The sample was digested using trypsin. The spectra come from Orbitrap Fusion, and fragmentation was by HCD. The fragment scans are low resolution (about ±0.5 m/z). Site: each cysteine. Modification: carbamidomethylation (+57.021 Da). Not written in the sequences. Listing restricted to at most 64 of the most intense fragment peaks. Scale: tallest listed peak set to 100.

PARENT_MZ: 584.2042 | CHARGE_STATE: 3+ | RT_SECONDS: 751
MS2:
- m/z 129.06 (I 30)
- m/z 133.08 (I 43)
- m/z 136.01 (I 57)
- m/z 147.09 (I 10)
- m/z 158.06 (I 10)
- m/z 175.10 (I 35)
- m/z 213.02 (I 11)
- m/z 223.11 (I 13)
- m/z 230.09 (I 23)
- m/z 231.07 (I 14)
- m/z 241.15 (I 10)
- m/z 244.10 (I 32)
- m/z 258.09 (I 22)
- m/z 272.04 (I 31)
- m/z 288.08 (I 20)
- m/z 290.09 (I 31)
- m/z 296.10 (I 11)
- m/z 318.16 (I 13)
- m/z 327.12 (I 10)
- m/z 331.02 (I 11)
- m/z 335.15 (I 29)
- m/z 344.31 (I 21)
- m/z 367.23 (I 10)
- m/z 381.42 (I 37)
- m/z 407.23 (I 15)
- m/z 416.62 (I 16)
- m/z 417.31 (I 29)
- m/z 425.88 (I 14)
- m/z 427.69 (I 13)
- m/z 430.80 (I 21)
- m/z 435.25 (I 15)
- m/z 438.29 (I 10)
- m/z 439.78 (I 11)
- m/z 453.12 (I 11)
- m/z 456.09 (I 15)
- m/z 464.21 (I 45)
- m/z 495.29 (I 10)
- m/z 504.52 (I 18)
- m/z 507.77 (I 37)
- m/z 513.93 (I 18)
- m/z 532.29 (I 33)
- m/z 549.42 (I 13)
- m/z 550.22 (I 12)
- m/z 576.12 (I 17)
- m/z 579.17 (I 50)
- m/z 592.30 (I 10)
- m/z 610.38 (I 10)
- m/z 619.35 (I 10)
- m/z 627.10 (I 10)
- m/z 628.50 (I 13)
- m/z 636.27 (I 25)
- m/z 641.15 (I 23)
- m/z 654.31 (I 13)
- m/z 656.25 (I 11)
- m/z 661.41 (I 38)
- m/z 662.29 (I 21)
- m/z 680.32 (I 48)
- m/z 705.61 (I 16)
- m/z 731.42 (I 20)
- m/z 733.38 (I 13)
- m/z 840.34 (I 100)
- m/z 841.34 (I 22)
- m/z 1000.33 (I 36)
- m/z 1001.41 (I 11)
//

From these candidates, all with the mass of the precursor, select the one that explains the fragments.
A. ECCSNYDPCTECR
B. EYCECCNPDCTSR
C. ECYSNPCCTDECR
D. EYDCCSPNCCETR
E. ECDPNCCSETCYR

Choice C (ECYSNPCCTDECR).

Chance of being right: 99%
Assignments: immonium Y 136.01; y1-NH3+ 158.06; y1+ 175.10; b2-H2O+ 272.04; b2+ 290.09; y2-NH3+ 318.16; y2+ 335.15; b6-H2O++ 367.23; b3+ 453.12; b7++ 456.09; y3+ 464.21; y8++ 549.42; y4+ 579.17; b5+ 654.31; y5+ 680.32; y11++ 731.42; y6+ 840.34; y6+ iso1 841.34; y7+ 1000.33; y7+ iso1 1001.41